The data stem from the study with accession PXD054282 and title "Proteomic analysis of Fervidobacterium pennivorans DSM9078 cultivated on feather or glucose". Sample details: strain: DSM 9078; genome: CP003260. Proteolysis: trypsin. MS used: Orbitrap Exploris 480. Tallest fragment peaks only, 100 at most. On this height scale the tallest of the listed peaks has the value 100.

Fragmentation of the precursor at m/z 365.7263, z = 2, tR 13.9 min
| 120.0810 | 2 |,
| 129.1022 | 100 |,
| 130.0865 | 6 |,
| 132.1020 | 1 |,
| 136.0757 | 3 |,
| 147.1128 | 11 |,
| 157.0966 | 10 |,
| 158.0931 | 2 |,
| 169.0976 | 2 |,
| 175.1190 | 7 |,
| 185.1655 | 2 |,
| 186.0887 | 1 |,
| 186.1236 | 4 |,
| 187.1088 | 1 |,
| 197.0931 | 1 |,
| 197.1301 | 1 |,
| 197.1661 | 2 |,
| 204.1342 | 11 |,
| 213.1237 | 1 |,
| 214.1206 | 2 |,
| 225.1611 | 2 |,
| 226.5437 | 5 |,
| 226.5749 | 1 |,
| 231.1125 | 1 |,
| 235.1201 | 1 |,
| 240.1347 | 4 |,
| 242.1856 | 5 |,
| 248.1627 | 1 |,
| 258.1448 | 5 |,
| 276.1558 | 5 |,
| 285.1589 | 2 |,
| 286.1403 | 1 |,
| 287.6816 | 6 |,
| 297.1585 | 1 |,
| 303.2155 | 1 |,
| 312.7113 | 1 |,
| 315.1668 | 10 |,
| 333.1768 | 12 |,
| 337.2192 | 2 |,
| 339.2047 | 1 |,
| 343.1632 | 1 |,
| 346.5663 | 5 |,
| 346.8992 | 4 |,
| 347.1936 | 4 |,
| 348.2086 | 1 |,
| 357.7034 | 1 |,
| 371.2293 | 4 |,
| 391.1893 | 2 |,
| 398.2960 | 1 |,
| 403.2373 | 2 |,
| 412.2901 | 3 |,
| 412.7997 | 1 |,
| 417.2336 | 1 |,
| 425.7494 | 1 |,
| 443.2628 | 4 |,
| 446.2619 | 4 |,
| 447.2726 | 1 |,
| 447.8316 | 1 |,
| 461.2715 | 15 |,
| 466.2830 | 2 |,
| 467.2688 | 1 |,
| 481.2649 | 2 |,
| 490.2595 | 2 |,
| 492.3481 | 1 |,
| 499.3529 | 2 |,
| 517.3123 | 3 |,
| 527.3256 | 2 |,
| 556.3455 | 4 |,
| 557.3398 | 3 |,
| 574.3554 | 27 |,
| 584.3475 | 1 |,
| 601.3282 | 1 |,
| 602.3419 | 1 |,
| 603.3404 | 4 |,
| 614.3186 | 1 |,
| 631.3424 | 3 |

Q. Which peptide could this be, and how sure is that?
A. GVLKEGK (confident, 99%)

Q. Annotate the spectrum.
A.
a2	129.1022
y1-17	130.0865
y1	147.1128
b2	157.0966
y2-18	186.1236
y2-17	187.1088
y2	204.1342
internal KE-18	240.1347
a3	242.1856
internal KE	258.1448
y5^2	287.6816
y3-18	315.1668
y3	333.1768
y6^2	337.2192
internal LKE	371.2293
y4-18	443.2628
y4	461.2715
y5-18	556.3455
y5	574.3554

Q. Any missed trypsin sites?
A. 1, after K4.